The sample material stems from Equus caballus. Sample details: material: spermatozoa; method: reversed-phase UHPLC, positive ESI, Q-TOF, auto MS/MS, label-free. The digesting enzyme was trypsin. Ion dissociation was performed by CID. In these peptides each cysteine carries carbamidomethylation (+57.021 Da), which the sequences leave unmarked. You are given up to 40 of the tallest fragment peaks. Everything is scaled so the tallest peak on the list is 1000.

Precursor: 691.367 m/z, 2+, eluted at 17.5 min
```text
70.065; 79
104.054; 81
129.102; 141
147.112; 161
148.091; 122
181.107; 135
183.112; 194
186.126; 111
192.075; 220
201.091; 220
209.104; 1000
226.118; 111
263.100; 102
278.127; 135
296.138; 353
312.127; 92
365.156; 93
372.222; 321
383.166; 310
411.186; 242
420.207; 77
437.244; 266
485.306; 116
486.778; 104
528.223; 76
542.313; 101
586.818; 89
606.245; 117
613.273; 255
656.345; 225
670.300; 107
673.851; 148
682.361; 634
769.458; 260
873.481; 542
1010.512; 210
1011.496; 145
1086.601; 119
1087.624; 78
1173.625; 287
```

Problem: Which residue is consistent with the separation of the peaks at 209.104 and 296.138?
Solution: Subtraction gives 87.034, which matches the residue mass of serine (S) (87.032).

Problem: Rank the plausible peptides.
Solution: AHSSMVGINLPQK
Confidence: 0.99

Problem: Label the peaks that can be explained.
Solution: 147.11 is y1+, 372.22 is y3+, 485.31 is y4+, 769.46 is y7+, 1086.60 is y10+, 1173.63 is y11+, 209.10 is b2+, 296.14 is b3+, 383.17 is b4+, 613.27 is b6+, 670.30 is b7+, 1010.51 is b10+, 129.10 is y1-H2O+, 278.13 is b3-H2O+, 365.16 is b4-H2O+, 181.11 is a2+, 682.36 is prec-H2O++, 226.12 is internal PQ, 70.07 is P immonium, 104.05 is M immonium